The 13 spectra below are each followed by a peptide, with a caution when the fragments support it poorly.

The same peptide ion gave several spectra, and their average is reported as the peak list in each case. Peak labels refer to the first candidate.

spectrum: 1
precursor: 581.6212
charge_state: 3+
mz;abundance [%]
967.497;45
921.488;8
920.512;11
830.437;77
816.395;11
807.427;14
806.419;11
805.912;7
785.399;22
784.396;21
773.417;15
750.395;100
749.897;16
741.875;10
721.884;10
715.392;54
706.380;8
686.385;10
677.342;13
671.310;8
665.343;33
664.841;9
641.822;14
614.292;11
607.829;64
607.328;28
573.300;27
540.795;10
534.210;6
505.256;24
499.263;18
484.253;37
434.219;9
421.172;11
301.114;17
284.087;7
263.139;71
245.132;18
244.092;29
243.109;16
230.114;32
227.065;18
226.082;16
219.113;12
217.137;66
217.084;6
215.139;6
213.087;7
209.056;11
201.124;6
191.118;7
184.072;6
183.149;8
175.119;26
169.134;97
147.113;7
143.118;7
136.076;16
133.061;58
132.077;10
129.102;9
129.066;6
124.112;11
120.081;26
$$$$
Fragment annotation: y1 175.119; y3 434.219; y4 505.256; y6 715.392; y7 830.437; y10++ 607.829; y11++ 665.343; y12++ 721.884; y13++ 750.395; b2 244.092; b3 301.114; y13-NH3++ 741.875; y14-NH3++ 805.912; b2-H2O 226.082; b2-NH3 227.065; b3-NH3 284.087; y14-NH3++ isotope 806.419
Potential peptides:
1. DQGIDLRN(+0.98)DPLAMQR	firm
Modified residues: deamidation on N8
Bond coverage: 9 of 14
Protein's organism: Escherichia coli

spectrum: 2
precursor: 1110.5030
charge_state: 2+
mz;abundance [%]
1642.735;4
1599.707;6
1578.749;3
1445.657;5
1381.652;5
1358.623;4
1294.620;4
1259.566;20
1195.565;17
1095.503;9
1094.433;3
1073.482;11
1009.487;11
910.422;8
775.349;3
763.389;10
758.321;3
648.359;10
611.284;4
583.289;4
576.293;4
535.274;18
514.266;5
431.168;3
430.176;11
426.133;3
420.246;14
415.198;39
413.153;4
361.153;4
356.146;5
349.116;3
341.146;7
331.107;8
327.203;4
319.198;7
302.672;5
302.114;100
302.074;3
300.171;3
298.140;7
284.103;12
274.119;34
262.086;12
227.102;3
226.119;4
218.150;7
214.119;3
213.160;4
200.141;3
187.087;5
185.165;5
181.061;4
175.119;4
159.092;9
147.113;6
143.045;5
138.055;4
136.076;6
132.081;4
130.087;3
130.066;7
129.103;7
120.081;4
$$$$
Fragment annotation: y1 147.113; y2 218.150; y3 319.198; y4 420.246; y5 535.274; y6 648.359; y7 763.389; y8 910.422; y9 1073.482; y10 1259.566; y11 1358.623; y12 1445.657; b2 302.114; b3 415.198; b4 514.266; b6 775.349; y1-H2O 129.103; y1-NH3 130.087; y2-H2O 200.141; y9-CH4SO 1009.487; y10-CH4SO 1195.565; y11-CH4SO 1294.620; y12-CH4SO 1381.652; y14-CH4SO 1642.735; b2-H2O 284.103; b5-NH3 611.284; b6-NH3 758.321; a2 274.119; internal LV-CO 185.165; internal LV 213.160; internal VN 214.119; internal NM(+15.99) 262.086; internal WL 300.171; internal LVN 327.203; internal NM(+15.99)S-H2O 331.107; internal NM(+15.99)S 349.116; internal VNM(+15.99) 361.153; internal YM(+15.99)D 426.133; imm(Y) 136.076; imm(W) 159.092
Potential peptides:
1. DWLVNM(+15.99)SVWYM(+15.99)DIDTTAK	firm
Modified residues: oxidation on M6 and oxidation on M11
Bond coverage: 15 of 17

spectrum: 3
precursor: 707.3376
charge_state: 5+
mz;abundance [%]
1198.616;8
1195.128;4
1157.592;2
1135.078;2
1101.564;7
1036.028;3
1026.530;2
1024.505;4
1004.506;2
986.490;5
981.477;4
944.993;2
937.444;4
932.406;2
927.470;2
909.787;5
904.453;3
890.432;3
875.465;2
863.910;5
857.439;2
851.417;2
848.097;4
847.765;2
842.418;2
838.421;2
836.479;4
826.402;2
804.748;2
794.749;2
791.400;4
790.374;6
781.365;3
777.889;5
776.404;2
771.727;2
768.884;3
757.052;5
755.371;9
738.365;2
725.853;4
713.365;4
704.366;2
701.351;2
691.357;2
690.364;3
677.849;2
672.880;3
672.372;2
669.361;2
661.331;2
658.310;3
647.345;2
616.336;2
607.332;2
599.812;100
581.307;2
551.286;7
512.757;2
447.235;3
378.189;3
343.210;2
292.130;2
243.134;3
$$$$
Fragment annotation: y4 447.235; y7 704.366; y8 791.400; b12++ 677.849; b13++ 713.365; b14++ 777.889; b15++ 851.417; b6-H2O 690.364; b6-NH3 691.357; b14-H2O++ 768.884; b15-H2O++ 842.418
Potential peptides:
1. EQHVTIPAHQVNAEFFEEGKMFDGSSIGGWKG	good
Modified residues: none
Bond coverage: 7 of 31
Protein's organism: Escherichia coli

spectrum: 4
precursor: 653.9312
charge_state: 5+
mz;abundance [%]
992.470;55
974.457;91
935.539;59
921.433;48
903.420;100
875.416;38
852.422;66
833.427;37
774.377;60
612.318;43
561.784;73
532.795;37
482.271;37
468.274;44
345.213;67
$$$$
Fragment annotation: y3 345.213; y4 482.271; y8 935.539; y8++ 468.274; y9++ 532.795; y16++ 833.427; b7 921.433; b8 992.470; b6-H2O 774.377; b7-H2O 903.420
Potential peptides:
1. EITREYEAVAIGHMTAGGTVDEPISRHPTK	tentative

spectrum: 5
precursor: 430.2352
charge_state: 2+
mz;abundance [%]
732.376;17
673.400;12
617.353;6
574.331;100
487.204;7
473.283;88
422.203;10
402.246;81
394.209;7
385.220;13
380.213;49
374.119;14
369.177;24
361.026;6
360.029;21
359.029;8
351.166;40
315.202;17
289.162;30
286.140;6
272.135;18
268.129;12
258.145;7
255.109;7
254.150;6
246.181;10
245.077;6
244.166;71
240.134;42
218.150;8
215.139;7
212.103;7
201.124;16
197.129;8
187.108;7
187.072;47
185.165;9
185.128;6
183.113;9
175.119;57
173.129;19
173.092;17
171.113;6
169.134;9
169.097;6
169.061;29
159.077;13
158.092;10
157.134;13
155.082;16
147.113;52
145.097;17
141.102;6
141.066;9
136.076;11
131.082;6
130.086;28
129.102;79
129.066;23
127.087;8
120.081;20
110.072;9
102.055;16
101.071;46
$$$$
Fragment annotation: y1 175.119; y2 289.162; y3 402.246; y4 473.283; y5 574.331; y6 673.400; b2 187.072; b3 286.140; y1-NH3 158.092; y2-NH3 272.135; y3-NH3 385.220; b2-H2O 169.061; b3-H2O 268.129; b4-H2O 369.177; a1 102.055; a2 159.077; a3 258.145; internal TA-CO 145.097; internal TA-H2O 155.082; internal AL-CO 157.134; internal TA 173.092; internal VT-CO 173.129; internal VT-H2O 183.113; internal AL 185.128; internal VT 201.124
Potential peptides:
1. EGVTALNR	firm
Modified residues: none
Bond coverage: 6 of 7
Protein's organism: Escherichia coli

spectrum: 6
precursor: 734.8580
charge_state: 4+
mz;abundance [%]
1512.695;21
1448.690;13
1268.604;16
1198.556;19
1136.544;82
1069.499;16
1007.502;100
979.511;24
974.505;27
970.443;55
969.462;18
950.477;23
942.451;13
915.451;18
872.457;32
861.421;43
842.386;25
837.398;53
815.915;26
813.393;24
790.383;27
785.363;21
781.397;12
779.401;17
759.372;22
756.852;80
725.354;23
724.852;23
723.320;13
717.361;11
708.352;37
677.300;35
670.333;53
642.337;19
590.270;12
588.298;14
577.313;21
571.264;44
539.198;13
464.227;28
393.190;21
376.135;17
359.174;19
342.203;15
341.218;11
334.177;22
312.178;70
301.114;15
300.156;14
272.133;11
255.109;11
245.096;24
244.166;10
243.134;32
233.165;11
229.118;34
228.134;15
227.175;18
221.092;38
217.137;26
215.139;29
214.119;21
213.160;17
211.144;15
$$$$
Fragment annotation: y2 312.178; y4 590.270; y5 677.300; y6 790.383; y7 861.421; y8 974.505; y10 1268.604; y12 1512.695; y12++ 756.852; y13++ 813.393; b2 272.133; b5 571.264; b6 670.333; b7 785.363; b7++ 393.190; b8 842.386; b9 970.443; b10 1069.499; b11 1198.556; y12-CH4SO 1448.690; y12-CH4SO++ 724.852; y13-CH4SO++ 781.397; b2-NH3 255.109; a6 642.337; a9 942.451; internal N(+0.98)GQ 301.114; internal VEI 342.203; internal PM(+15.99)M 376.135; internal PM(+15.99)MY 539.198; internal PM(+15.99)MYLA 723.320; y12-CH4SO++ isotope 725.354
Potential peptides:
1. DRPMAVN(+0.98)GQVEILPM(+15.99)MYLALSYDHR	fair
2. DRPMAVN(+0.98)GQVEILPMM(+15.99)YLALSYDHR	speculative
These differ only in where the modification sits.
Protein's organism: Escherichia coli

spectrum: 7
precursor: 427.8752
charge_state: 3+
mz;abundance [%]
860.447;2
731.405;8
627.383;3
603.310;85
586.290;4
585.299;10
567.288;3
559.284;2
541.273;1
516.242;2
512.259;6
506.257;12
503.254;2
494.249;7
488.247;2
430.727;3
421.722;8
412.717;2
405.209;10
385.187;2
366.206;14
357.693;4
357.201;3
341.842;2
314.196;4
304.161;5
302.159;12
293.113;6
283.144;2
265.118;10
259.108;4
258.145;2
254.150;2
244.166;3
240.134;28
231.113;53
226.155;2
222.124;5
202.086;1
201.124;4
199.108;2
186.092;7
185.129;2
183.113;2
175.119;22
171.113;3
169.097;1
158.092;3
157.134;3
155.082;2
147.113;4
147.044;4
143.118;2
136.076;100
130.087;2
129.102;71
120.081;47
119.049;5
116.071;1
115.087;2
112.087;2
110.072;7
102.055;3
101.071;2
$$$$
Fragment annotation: y1 175.119; y2 304.161; y3 405.209; y4 506.257; y5 603.310; y5++ 302.159; y6 731.405; y6++ 366.206; y7 860.447; y7++ 430.727; y8++ 512.259; y8+++ 341.842; b2 259.108; y1-NH3 158.092; y4-H2O 488.247; y5-H2O 585.299; y6-H2O++ 357.201; y6-NH3++ 357.693; y7-H2O++ 421.722; y8-H2O++ 503.254; a2 231.113; internal PT-CO 171.113; internal PT 199.108; internal KP 226.155; internal EK-H2O 240.134; internal EK 258.145; internal YE-CO 265.118; internal YE 293.113; imm(E) 102.055; imm(R-NH3) 112.087; imm(F) 120.081; imm(Y) 136.076
Potential peptides:
1. E(-18.01)FYEKPTTER	firm
Modified residues: cyclisation to pyroglutamate on E1
Bond coverage: 8 of 9
Protein's organism: Escherichia coli

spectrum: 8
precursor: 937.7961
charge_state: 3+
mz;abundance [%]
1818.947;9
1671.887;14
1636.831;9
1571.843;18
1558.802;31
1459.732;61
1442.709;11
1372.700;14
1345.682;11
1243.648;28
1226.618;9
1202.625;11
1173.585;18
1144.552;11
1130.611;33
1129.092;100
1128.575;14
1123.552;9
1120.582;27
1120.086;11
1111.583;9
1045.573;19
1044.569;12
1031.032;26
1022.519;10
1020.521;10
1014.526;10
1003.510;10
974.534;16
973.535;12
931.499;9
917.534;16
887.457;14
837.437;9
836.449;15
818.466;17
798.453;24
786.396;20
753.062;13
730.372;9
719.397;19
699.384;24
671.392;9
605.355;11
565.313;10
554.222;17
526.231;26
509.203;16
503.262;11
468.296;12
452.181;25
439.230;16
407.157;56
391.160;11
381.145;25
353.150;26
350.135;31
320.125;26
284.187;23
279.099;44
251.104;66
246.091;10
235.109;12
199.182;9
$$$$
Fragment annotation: y4 468.296; y5 605.355; y6 719.397; y7 818.466; y8 917.534; y10++ 565.313; y11 1243.648; y12 1372.700; y13 1459.732; y13++ 730.372; y14 1558.802; y15 1671.887; y15++ 836.449; y16 1818.947; b2 279.099; b3 350.135; b4 407.157; b5 554.222; y11-NH3 1226.618; y13-NH3 1442.709; y19-H2O++ 1022.519; y21-H2O++ 1120.582; a2 251.104; a5 526.231; internal YA 235.109; internal GGQ(+0.98)F 391.160
Potential peptides:
1. DYAGFPVGGQ(+0.98)FLVSENPDVVNHHLAK	firm
Modified residues: deamidation on Q10
Bond coverage: 16 of 25
Protein's organism: Escherichia coli

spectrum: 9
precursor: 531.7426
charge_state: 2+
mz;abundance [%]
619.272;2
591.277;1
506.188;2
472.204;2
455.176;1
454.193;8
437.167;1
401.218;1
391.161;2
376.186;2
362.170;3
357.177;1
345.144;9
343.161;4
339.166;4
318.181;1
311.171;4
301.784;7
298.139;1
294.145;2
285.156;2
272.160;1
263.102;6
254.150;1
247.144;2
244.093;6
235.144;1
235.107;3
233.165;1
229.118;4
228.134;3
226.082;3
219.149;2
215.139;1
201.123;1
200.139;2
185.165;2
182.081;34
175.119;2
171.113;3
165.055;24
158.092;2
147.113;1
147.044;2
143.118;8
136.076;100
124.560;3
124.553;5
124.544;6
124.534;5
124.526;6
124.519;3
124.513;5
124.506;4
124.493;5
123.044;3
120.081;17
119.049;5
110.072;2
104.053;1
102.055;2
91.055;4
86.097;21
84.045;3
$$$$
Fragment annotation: y1 182.081; y2 345.144; y4 591.277; b2 244.093; b3 357.177; b4 472.204; b5 619.272; b2-H2O 226.082; b3-H2O 339.166; b4-H2O 454.193; b4-NH3 455.176; a1 102.055; internal NI-CO 200.139; internal ID-CO 201.123; internal FV-CO 219.149; internal NI 228.134; internal ID 229.118; internal DF-CO 235.107; internal FV 247.144; internal DF 263.102; internal NID 343.161; internal DFV 362.170; internal IDF 376.186; imm(E-H2O) 84.045; imm(L/I) 86.097; imm(F) 120.081; imm(Y) 136.076
Potential peptides:
1. ENIDFVYY	firm
Modified residues: none
Bond coverage: 6 of 7

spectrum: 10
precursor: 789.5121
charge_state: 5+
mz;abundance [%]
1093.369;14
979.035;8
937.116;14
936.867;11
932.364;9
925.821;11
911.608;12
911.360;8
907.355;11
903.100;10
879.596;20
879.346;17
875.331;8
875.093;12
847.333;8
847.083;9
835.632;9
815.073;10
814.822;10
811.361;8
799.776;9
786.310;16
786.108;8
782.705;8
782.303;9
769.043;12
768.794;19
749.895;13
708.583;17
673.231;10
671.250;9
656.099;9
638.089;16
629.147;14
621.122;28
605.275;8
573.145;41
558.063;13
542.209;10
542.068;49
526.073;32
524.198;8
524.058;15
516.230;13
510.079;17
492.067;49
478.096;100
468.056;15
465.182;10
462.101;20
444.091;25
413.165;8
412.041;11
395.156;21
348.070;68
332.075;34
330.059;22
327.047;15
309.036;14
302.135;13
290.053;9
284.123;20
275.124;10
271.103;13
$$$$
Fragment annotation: y2 271.103; y4 465.182; y10 1093.369; y12++ 673.231; y18+++ 708.583; b3 302.135; b3-H2O 284.123; b4-H2O 413.165; b5-H2O 542.209; b6-H2O 671.250; precursor-NH3^5 786.108; precursor-NH3^5 isotope 786.310
Potential peptides:
1. EATEEELAHGHVHGAHDHHHDHDHDGC(+57.02)C(+57.02)GGHGHDH	tentative

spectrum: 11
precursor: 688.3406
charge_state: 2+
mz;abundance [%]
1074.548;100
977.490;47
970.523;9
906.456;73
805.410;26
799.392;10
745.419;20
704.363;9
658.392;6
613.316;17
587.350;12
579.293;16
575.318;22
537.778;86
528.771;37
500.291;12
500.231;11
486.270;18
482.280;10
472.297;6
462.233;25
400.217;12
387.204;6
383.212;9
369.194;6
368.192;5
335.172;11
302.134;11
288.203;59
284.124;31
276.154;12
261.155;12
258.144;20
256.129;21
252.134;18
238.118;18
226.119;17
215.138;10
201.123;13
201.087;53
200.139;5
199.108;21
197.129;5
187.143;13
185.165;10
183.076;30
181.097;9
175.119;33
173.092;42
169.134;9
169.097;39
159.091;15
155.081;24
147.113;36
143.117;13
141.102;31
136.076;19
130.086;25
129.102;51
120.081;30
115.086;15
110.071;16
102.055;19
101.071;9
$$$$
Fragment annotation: y1 147.113; y2 276.154; y3 462.233; y4 575.318; y5 704.363; y6 805.410; y7 906.456; y8 977.490; y9 1074.548; y9++ 537.778; b2 201.087; b3 302.134; y1-H2O 129.102; y1-NH3 130.086; y2-H2O 258.144; y9-H2O++ 528.771; y10-H2O++ 579.293; b2-H2O 183.076; b3-H2O 284.124; a1 102.055; a2 173.092; internal PA-CO 141.102; internal PA 169.097; internal TP-H2O 181.097; internal TP 199.108; internal PATTE 500.231; internal PATTEL 613.316; imm(W) 159.091
Potential peptides:
1. EATPATTELWEK	firm
Modified residues: none
Bond coverage: 10 of 11
Protein's organism: Escherichia coli

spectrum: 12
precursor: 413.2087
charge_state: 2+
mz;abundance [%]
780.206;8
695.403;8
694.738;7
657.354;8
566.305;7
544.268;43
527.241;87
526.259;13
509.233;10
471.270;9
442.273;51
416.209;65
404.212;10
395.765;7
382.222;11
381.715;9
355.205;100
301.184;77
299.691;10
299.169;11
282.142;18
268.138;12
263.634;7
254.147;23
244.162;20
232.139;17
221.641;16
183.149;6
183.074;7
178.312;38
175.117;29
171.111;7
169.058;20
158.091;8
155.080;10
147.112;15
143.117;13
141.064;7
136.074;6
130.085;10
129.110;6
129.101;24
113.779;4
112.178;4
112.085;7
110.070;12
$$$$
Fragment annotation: y1 147.112; y2 244.162; y3 301.184; y4 416.209; y5 544.268; y6 657.354; b2 169.058; b3 282.142; y1-H2O 129.101; y1-NH3 130.085; y5-H2O 526.259; y5-NH3 527.241; y5-H2O++ 263.634; a2 141.064; a3 254.147; internal GL-CO 143.117; internal GP 155.080; internal GL 171.111; internal GLQ 299.169
Potential peptides:
1. E(-18.01)GLQDGPK	firm
Modified residues: cyclisation to pyroglutamate on E1
Bond coverage: 6 of 7
Protein's organism: Escherichia coli

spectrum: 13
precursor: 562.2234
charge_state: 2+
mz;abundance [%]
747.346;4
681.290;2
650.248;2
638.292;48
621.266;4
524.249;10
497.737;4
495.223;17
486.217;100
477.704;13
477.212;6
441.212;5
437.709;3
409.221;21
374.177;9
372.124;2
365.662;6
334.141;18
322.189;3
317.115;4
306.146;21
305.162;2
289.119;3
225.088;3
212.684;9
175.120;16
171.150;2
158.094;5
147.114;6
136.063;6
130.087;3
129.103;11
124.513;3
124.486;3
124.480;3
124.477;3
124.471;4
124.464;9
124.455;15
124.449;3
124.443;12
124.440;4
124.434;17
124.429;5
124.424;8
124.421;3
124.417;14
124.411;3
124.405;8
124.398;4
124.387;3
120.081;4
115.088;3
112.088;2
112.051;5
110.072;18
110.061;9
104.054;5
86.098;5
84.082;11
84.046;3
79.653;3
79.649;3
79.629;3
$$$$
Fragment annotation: y1 175.120; y5 681.290; b3 372.124; y1-NH3 158.094; a1 84.046; imm(M) 104.054; imm(R-NH3) 112.088
Potential peptides:
1. E(-18.01)EMATEM(+15.99)ER	good
Modified residues: cyclisation to pyroglutamate on E1 and oxidation on M7
Bond coverage: 3 of 8
Protein's organism: Escherichia coli

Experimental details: The sample under study is from Escherichia coli. Ions fragmented via HCD.